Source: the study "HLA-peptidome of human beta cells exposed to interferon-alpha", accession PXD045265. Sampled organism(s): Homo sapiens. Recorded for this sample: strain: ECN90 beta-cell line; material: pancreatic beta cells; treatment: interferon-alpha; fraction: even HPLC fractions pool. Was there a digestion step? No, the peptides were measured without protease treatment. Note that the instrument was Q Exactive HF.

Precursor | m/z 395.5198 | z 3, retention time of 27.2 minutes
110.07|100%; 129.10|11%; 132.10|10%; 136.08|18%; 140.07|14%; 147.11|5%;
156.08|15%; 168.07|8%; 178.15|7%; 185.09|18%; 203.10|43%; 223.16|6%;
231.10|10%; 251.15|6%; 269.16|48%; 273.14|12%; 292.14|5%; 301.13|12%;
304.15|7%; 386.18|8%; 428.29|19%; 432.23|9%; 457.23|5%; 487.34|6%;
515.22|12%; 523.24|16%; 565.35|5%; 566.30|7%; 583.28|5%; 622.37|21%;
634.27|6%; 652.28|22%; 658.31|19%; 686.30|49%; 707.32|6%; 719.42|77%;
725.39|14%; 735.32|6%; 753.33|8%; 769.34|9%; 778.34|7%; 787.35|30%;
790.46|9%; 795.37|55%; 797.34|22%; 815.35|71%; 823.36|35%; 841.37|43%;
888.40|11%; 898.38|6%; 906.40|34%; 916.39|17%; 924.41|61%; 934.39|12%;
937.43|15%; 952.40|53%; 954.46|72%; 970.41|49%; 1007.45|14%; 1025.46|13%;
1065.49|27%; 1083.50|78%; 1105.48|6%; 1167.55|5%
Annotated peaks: 132.10 is y1+ +I, 269.16 is y2+ +H, 432.23 is y3+ +Y, 725.39 is y5+ +RH, 954.46 is y7+ +ND, 1083.50 is y8+ +E, 231.10 is b2+ +TE, 753.33 is b6+, 916.39 is b7+ +Y, 251.15 is y2-H2O+, 937.43 is y7-NH3+, 1065.49 is y8-H2O+, 735.32 is b6-H2O+, 898.38 is b7-H2O+, 203.10 is a2+, 888.40 is a7+, 386.18 is NDR internal, 457.23 is RHY internal, 515.22 is ENDR internal, 523.24 is NDRH internal, 110.07 is immonium H, 136.08 is immonium Y
Best hit: TENDRHYHI
Certainty: 99%
Chemical formula: C50H73N17O17 | Matched intensity: 38% | Order not fixed by the main ion series: N3-D4, R5-H6